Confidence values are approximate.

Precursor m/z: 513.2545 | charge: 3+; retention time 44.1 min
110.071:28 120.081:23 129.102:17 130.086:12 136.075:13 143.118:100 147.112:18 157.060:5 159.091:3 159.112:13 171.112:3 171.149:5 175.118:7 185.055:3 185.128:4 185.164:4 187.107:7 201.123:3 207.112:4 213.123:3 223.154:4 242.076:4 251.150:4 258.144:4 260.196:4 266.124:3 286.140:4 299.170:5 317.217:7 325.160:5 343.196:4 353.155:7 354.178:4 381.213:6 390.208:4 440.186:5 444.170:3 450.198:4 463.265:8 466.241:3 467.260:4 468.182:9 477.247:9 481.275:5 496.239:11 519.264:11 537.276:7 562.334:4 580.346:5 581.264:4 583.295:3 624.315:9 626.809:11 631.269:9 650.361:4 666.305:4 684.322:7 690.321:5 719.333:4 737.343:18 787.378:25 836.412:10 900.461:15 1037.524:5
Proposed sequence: (+57.02)-LDSGAHIYFC(+57.02)GLK
Probability correct: 90%
Molecular formula: C69H104N18O20S; Cleavages seen: 11 of 12; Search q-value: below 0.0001; Protein: ferredoxin--NADP(+) reductase (PHATRDRAFT_23717, B7GCT8); Position in protein: 289-301; Observed mass: 1536.742 Da
Annotated peaks:
| m/z | ion |
|---|---|
| 143.118 | a1 |
| 110.071 | Imm-H |
| 787.378 | y6 |
| 120.081 | Imm-F |
| 147.112 | y1 |
| 129.102 | y1-18 |
| 900.461 | y7 |
| 136.075 | Imm-Y |
| 159.112 | y3^2+ |
| 130.086 | y1-17 |
| 519.264 | y8^2+ |
| 626.809 | y11^2+ |
| 477.247 | y4 |
| 624.315 | y5 |
| 353.155 | SGAH internal |
| 684.322 | y12^2+ |
| 317.217 | y3 |
| 1037.524 | y8 |
| 223.154 | HI-28 internal |
| 258.144 | a2 |
| 260.196 | y2 |
| 251.150 | HI internal |
| 286.140 | b2 |
| 171.112 | b1 |
| 266.124 | GAH internal |
| 583.295 | y10^2+ |

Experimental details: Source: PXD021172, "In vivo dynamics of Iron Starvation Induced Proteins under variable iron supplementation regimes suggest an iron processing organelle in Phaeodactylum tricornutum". Sample: Phaeodactylum tricornutum. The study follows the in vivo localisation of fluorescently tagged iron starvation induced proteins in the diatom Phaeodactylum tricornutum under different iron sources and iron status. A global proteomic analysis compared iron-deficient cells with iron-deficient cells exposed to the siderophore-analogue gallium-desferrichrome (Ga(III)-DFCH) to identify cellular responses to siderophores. Recorded for this sample: material: cells. Enzyme: trypsin. The mass spectrometer used for acquisition was Q Exactive Plus.